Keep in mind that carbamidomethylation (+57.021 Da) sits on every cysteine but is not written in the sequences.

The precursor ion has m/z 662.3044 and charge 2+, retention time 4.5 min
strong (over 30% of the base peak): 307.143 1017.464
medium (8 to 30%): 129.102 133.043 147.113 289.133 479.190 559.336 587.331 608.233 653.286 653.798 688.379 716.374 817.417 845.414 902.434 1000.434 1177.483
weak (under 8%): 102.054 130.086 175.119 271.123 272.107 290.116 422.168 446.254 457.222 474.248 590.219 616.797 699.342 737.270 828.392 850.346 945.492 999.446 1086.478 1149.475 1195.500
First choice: RMSVIEEGDCK
Estimated confidence: near certain, 99%
Alternatives: n/a
PTMs: only the fixed ones; Molecular formula: C52H90N16O20S2; Calculated mass: 1322.5959 Da; Intensity explained: 90%; Backbone bonds with an ion: 7 of 10; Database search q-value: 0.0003; Observed mass: 1322.594 Da; Stretches of unproven order: R1-V4
Matched peaks:
mz,ion
147.113,y1 +K
307.143,y2 +C
422.168,y3 +D
479.190,y4 +G
608.233,y5 +E
737.270,y6 +E
474.248,b4
587.331,b5 +I
716.374,b6 +E
845.414,b7 +E
902.434,b8 +G
1017.464,b9 +D
1177.483,b10 +C
129.102,y1-H2O
130.086,y1-NH3
289.133,y2-H2O
290.116,y2-NH3
590.219,y5-H2O
1149.475,y10-H2O
271.123,b2-NH3
457.222,b4-NH3
699.342,b6-NH3
828.392,b7-NH3
999.446,b9-H2O
1000.434,b9-NH3
446.254,a4
559.336,a5
688.379,a6
817.417,a7
102.054,immonium E
133.043,immonium C(cam)

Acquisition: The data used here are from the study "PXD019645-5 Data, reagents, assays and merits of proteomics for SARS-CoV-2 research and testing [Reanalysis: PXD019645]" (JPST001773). Digestion was done with trypsin. The instrument used was Orbitrap Fusion Lumos.